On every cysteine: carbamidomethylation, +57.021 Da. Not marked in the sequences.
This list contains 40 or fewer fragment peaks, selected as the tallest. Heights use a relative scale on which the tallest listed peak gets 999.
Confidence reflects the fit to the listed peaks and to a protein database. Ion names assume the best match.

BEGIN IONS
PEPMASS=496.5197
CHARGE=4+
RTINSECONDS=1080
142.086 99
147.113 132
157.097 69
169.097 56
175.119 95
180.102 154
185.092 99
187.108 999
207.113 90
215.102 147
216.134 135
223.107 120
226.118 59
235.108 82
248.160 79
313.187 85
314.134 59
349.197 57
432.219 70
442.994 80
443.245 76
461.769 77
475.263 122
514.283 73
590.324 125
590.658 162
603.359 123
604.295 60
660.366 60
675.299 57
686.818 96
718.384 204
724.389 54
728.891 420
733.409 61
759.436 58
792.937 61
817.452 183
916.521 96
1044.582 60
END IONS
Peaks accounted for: 175.119 y1 +R, 475.263 y4 +SNV, 603.359 y5 +K, 718.384 y6 +D, 817.452 y7 +V, 916.521 y8 +V, 1044.582 y9 +Q, 728.891 y13++, 792.937 y14++ +K, 590.324 y16+++ +PS, 442.994 y16++++, 215.102 b2 +DV, 514.283 y9-NH3++, 187.108 a2, 157.097 int(PS-CO), 185.092 int(PS), 216.134 int(SK), 313.187 int(PSK), 314.134 int(PSE), 443.245 y16++++ M+1, 590.658 y16+++ M+1
Top candidate: DVPSKPSEVQVVDKSNVR 0.99
Elemental formula: C84H143N25O30
Precursor error: +3.2 ppm
Share of listed intensity explained: 70%
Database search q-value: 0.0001
Protein's organism: Coprothermobacter proteolyticus
Stretches of unproven order: D1-V2, P3-S4, P6-V9, S15-V17

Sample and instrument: The sample: organism: SEM1b microbial consortium (Ruminiclostridium thermocellum, Coprothermobacter proteolyticus, Methanothermobacter thermautotrophicus and others); material: cells from culture; medium: spruce cellulose medium; time: 23 h. Protease for the digest: trypsin. Instrument used: Q Exactive. Fragmentation used: HCD.